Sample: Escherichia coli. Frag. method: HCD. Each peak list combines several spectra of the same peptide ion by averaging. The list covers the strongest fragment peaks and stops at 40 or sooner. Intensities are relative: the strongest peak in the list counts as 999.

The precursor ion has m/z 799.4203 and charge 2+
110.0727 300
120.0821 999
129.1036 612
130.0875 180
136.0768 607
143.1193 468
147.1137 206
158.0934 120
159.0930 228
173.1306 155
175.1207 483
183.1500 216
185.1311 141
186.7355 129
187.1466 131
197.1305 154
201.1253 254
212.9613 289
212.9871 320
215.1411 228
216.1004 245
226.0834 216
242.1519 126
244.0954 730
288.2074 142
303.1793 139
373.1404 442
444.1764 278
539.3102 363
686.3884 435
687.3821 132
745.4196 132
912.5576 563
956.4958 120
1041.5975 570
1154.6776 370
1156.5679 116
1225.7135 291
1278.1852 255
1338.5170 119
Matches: {"NEEALELLFGH[Carbamidomethyl]LR": "99%"}
Mods: carbamidomethylation on H11
Monoisotopic mass: 1596.8260 Da
Intensity explained: 57%
Backbone bonds with an ion: 9 of 12
Residues whose order the peaks leave open: N1-E2, G10-H11
Fragment ions: 175.1207 = y1+, 288.2074 = y2+, 539.3102 = y4+, 686.3884 = y5+, 912.5576 = y7+, 1041.5975 = y8+, 1154.6776 = y9+, 1225.7135 = y10+, 244.0954 = b2+, 373.1404 = b3+, 444.1764 = b4+, 158.0934 = y1-NH3+, 226.0834 = b2-H2O+, 216.1004 = a2+, 185.1311 = int. AL, 110.0727 = imm(H), 120.0821 = imm(F), 687.3821 = y5+ 13C